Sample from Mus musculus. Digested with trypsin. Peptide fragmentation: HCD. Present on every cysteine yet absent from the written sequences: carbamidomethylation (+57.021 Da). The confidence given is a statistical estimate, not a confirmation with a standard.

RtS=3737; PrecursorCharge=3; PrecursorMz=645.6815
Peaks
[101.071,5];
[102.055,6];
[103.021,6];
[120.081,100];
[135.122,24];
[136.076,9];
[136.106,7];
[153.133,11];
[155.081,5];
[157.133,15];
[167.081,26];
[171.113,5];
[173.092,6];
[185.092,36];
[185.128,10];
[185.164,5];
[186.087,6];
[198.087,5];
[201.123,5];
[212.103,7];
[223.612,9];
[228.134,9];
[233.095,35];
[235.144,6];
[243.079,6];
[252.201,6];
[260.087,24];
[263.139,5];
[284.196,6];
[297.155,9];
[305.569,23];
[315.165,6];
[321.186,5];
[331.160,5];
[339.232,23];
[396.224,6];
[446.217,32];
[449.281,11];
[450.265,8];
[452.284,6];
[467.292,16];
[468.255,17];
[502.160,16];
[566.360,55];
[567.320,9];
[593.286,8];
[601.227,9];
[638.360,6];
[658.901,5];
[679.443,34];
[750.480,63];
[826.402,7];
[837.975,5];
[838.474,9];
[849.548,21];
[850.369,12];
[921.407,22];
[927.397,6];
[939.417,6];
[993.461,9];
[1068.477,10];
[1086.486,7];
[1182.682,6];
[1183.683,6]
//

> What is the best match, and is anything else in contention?
EMSGDVK(+6)DAFVAIVQSVK(+6)
How sure: very strong

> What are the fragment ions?
Imm-F 120.081
y7 750.480
y5 566.360
a2 233.095
y6 679.443
internal SGD 260.087
y1-18 135.122
y3 339.232
b9-18 921.407
y8 849.548
internal K(+6)DAF 468.255
y4 467.292
b5-18 502.160
internal AI-28 157.133
b8-18 850.369
y1 153.133
y4-18 449.281
internal AI 185.128
b10-18 1068.477
b6-18 601.227
internal VQ 228.134
internal VQS-18 297.155
y16(2+) 13C 838.474
b11(2+) 593.286
y4-17 450.265
b10 1086.486
y1-17 136.106
b9 939.417
internal VAI 284.196
y2 252.201
b2-18 243.079
y11 13C 1183.683
a1 102.055
y11 1182.682
internal VQS 315.165
Imm-Q 101.071
internal VA 171.113
internal K(+6)DA 321.186
y16(2+) 837.975
y12(2+) 658.901

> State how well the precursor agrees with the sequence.
Error +0.3 ppm vs. calculated m/z 645.6813.

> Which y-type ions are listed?
y1, y2, y3, y4, y5, y6, y7, y8, y11, y12 and y16.

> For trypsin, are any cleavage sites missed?
No missed cleavages.